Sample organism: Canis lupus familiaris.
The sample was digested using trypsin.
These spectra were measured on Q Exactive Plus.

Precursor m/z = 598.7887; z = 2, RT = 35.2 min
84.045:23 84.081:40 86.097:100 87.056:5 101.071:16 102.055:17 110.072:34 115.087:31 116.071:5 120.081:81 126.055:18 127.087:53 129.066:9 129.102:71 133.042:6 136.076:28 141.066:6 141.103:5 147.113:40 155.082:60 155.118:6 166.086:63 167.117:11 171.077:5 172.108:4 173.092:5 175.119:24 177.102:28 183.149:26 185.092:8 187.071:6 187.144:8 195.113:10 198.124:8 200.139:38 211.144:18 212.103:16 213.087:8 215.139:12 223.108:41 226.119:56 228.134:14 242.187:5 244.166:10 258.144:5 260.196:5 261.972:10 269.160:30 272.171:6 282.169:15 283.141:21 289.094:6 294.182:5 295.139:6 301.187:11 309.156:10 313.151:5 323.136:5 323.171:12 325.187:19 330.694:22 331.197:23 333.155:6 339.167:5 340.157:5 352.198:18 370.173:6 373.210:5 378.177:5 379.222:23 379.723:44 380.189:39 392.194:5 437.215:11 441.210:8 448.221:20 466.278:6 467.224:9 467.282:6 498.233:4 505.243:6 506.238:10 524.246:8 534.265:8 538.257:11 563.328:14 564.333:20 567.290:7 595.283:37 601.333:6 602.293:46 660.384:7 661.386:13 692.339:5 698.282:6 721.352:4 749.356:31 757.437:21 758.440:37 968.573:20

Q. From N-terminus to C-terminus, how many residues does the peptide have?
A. Residues: 14.

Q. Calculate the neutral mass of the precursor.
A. By the relation M = (m/z − 1.00728) × 2, M is 1195.563 Da.

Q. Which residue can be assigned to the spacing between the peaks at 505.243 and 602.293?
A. For a gap of 97.050, the match is proline (P), with residue mass 97.053.

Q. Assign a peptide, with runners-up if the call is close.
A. GPPGASGAPGPQGF (confident, 99%)

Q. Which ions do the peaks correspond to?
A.
imm. Q-NH3: 84.045
imm. Q: 101.071
imm. F: 120.081
a2: 127.087
b2: 155.082
y1: 166.086
y2: 223.108
internal-PGA: 226.119
internal-GPQ: 283.141
b4: 309.156
internal-PGAS: 313.151
internal-PPGA: 323.171
y3-H2O: 333.155
a5: 352.198
internal-PGASG: 370.173
b5: 380.189
internal-PGPQG: 437.215
internal-PGASGA: 441.210
y4: 448.221
b6: 467.224
y5: 505.243
b7-H2O: 506.238
b7: 524.246
a8: 567.290
b8: 595.283
y6: 602.293
b9: 692.339
b10: 749.356